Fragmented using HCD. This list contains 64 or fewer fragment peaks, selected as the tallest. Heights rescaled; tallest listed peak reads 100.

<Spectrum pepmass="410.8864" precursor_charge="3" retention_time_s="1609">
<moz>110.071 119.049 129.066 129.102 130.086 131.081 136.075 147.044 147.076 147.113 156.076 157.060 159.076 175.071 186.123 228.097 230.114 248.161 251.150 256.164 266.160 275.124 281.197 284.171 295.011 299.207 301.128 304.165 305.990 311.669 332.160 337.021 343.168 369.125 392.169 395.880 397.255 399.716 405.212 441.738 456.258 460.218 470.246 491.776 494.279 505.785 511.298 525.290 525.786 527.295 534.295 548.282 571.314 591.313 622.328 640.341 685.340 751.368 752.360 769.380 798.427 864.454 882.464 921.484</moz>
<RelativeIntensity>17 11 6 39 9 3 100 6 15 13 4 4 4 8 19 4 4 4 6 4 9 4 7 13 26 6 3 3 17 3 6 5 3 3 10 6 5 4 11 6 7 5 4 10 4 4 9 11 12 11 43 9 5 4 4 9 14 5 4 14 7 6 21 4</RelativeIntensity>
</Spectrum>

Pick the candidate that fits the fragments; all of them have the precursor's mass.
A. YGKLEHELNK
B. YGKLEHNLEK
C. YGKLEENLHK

C
A count of matched b and y ions gives 9 for A, 8 for B and 11 for C.

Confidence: confident
Fragment ions:
  110.071 immonium H
  129.102 y1-18
  130.086 y1-17
  136.075 immonium Y
  147.113 y1
  186.123 int GK
  251.150 int LH
  266.160 y2-18
  284.171 y2
  299.207 int GKL
  311.669 y5-18(2+)
  332.160 b3-17
  397.255 y3
  405.212 parent-17(3+)
  441.738 y7(2+)
  505.785 y8(2+)
  511.298 y4
  525.290 y9-18(2+)
  525.786 y9-17(2+)
  534.295 y9(2+)
  591.313 b5
  622.328 y5-18
  640.341 y5
  751.368 y6-18
  752.360 y6-17
  769.380 y6
  864.454 y7-18
  882.464 y7